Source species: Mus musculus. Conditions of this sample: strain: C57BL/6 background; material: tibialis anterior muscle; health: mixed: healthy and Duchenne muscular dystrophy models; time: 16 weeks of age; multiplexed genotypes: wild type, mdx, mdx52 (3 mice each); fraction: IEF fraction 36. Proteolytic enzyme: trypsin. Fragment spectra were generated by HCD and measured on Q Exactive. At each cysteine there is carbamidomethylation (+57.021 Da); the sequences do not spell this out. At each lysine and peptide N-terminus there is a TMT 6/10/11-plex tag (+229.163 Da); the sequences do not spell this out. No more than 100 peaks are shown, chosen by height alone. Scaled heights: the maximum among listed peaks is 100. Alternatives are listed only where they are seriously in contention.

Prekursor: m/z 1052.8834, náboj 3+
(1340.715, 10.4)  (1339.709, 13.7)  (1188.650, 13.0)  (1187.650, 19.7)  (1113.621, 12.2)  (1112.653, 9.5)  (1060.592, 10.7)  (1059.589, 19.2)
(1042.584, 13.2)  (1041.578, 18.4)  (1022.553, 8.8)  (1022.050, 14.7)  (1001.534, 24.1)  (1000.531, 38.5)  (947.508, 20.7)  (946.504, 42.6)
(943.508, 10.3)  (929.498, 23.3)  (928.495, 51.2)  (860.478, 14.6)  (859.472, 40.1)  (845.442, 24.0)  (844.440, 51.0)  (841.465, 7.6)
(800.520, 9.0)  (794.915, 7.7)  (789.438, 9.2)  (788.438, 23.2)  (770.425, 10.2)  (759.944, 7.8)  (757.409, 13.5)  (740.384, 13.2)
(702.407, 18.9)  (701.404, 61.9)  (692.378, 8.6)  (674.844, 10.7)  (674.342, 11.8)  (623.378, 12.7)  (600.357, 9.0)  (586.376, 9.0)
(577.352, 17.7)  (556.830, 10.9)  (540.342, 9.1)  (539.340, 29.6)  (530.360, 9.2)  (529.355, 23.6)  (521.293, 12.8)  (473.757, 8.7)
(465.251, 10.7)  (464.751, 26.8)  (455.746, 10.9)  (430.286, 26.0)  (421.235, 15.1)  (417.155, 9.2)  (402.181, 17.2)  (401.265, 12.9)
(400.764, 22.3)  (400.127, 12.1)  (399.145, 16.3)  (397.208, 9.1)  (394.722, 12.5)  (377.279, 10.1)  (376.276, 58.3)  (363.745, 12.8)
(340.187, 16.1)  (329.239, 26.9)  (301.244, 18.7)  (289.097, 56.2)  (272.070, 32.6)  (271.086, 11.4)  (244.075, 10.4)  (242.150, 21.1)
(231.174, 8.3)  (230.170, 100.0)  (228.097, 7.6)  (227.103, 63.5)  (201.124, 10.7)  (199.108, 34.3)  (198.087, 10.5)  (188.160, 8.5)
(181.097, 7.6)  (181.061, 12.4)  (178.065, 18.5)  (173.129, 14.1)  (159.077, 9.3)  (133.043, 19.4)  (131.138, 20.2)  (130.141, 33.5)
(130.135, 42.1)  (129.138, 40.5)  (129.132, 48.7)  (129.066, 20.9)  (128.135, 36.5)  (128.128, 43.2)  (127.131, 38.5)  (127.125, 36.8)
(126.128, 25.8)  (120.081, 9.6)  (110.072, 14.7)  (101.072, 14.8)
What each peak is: 376.276 [y1+], 539.340 [y2+], 757.409 [y3+], 844.440 [y4+], 943.508 [y5+], 1000.531 [y6+], 1113.621 [y7+], 1339.709 [y9+], 329.239 [b1+], 430.286 [b2+], 529.355 [b3+], 586.376 [b4+], 701.404 [b5+], 788.438 [b6+], 859.472 [b7+], 946.504 [b8+], 1059.589 [b9+], 1187.650 [b10+], 740.384 [y3-NH3+], 770.425 [b6-H2O+], 928.495 [b8-H2O+], 1041.578 [b9-H2O+], 301.244 [a1+], 129.066 [AG internal], 159.077 [SA internal], 173.129 [TV-CO internal], 181.097 [TP-H2O internal], 199.108 [TP internal], 201.124 [TV internal], 227.103 [PE internal], 242.150 [LQ internal], 289.097 [QC internal], 340.187 [PEI internal], 397.208 [PEIG internal], 402.181 [LQC internal], 417.155 [QCQ internal], 101.072 [Imm-Q], 133.043 [Imm-C(cam)], 230.170 [tag ion], 126.128 [reporter], 127.125 [reporter], 127.131 [reporter], 128.128 [reporter], 128.135 [reporter], 129.132 [reporter], 129.138 [reporter], 130.135 [reporter], 130.141 [reporter], 131.138 [reporter], 231.174 [tag ion 13C], 377.279 [y1+ 13C], 530.360 [b3+ 13C], 540.342 [y2+ 13C], 702.407 [b5+ 13C], 789.438 [b6+ 13C], 845.442 [y4+ 13C], 860.478 [b7+ 13C], 929.498 [b8-H2O+ 13C], 947.508 [b8+ 13C], 1001.534 [y6+ 13C], 1042.584 [b9-H2O+ 13C], 1060.592 [b9+ 13C], 1188.650 [b10+ 13C], 1340.715 [y9+ 13C]
ID: VTVGDSASLQCQLAGTPEIGVSW[+31.9898]YK (prob. 0.90)
Formula: C133[13C]8H224N32[15N]2O45S
Monoisotopic mass: 3155.6215 Da
Backbone bonds with an ion: 18 of 24
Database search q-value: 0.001
From protein: Titin (Ttn, A2ASS6)
Residues: 8860-8884
Protein's organism: Mus musculus
Precursor neutral mass: 3155.628 Da
Order taken from the database: C11-T16, P17-E18